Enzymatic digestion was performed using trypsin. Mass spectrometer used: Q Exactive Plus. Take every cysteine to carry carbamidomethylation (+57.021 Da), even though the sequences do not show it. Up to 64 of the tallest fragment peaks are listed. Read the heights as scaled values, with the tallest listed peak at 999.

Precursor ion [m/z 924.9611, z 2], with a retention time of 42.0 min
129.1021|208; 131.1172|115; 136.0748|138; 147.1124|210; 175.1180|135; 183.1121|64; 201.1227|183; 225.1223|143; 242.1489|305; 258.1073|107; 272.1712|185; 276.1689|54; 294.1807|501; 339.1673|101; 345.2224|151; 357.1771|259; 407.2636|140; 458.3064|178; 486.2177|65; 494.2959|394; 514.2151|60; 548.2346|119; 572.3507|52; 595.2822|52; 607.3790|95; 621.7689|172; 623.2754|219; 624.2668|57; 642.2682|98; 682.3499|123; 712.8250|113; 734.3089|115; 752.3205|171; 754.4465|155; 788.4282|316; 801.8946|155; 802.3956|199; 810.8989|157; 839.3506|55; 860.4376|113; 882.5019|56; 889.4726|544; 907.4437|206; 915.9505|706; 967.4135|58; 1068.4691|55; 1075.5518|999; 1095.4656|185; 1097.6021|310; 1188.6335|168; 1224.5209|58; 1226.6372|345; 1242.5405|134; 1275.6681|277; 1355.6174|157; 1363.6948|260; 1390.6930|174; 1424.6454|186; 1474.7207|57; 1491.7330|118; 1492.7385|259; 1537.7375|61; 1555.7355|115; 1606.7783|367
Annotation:
ion	m/z
y1 +K	147.1124
y2 +F	294.1807
y3 +L	407.2636
y4 +S	494.2959
y5 +L	607.3790
y6 +F	754.4465
y7 +Q	882.5019
y9 +SQ	1097.6021
y10 +E	1226.6372
y11 +H	1363.6948
y11²⁺	682.3499
y12 +E	1492.7385
y13²⁺ +Q	810.8989
y14²⁺ +V	860.4376
b3 +EVQ	357.1771
b4 +E	486.2177
b5 +H	623.2754
b6 +E	752.3205
b7 +S	839.3506
b8 +Q	967.4135
b9 +Q	1095.4656
b9²⁺	548.2346
b10 +F	1242.5405
b10²⁺	621.7689
b11 +L	1355.6174
b13 +SL	1555.7355
y1-H2O	129.1021
y2-H2O	276.1689
y12-H2O	1474.7207
y13-H2O²⁺	801.8946
y13-NH3²⁺	802.3956
b3-H2O	339.1673
b6-H2O	734.3089
b10-H2O	1224.5209
b12-H2O	1424.6454
b12-H2O²⁺	712.8250
a2	201.1227
a5	595.2822
parent-H2O²⁺	915.9505
internal-QE	258.1073
Ranked matches:
- EVQEHESQQFLSLFK, 99%
Mods: none
Chemical formula: C83H125N21O27
Explained intensity: 59%
Bonds covered: 14 of 14
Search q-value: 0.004
Residues whose order the peaks leave open: none